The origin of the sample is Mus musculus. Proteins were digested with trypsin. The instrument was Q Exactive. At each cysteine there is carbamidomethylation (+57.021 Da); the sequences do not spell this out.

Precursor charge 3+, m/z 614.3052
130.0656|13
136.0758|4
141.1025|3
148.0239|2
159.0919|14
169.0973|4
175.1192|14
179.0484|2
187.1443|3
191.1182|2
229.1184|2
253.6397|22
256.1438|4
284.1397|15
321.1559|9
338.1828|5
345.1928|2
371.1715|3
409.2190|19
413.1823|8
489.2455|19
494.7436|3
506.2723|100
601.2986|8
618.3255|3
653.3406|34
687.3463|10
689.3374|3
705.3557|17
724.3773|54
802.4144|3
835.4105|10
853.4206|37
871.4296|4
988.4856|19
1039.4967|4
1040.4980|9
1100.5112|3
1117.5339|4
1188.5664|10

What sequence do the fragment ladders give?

Precursor m/z 614.3052, charge 3+, neutral mass 1839.894 Da.

Here is the y series, read from the C-terminus and starting from water plus a proton (19.018):
y1 175.1192: +156.1014 = R
y2 338.1828: +163.0636 = Y
y3 409.2190: +71.0362 = A
y4 506.2723: +97.0533 = P
y5 653.3406: +147.0683 = F
y6 724.3773: +71.0367 = A
y7 853.4206: +129.0433 = E
y8 1039.4967: +186.0761 = W
From the final y ion to the whole peptide (MH+): 801.40 = a stretch that the mass alone does not identify

With a proton (1.007) as the starting point, the b ladder from the N-terminus reads:
b ion 618.3255: +617.3182 = a stretch that the mass alone does not identify
b ion 705.3557: +87.0302 = S
b ion 802.4144: +97.0587 = P
b ion 988.4856: +186.0712 = W
b ion 1117.5339: +129.0483 = E
b ion 1188.5664: +71.0325 = A

Partial sequence: [gap 617.3182]SPWEAFPAYR.

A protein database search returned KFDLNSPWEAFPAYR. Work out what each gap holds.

617.3182 = KFDLN (calculated 617.317)
Total: 1839.894 Da calculated, 1839.894 Da from the precursor.

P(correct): 99%
Interpreted peaks: immonium Y = 136.08 | int. PA-CO = 141.10 | immonium W = 159.09 | int. PA = 169.10 | y1 = 175.12 | int. DL = 229.12 | y4^2+ = 253.64 | int. PW-CO = 256.14 | int. PW = 284.14 | y2-NH3 = 321.16 | y2 = 338.18 | int. SPW = 371.17 | y3 = 409.22 | int. PWE = 413.18 | y4-NH3 = 489.25 | b8^2+ = 494.74 | y4 = 506.27 | b5-NH3 = 601.30 | b5 = 618.33 | y5 = 653.34 | b6-H2O = 687.35 | b6 = 705.36 | y6 = 724.38 | b7 = 802.41 | y7-H2O = 835.41 | y7 = 853.42 | b8 = 988.49 | y8 = 1039.50 | b9-NH3 = 1100.51 | b9 = 1117.53 | b10 = 1188.57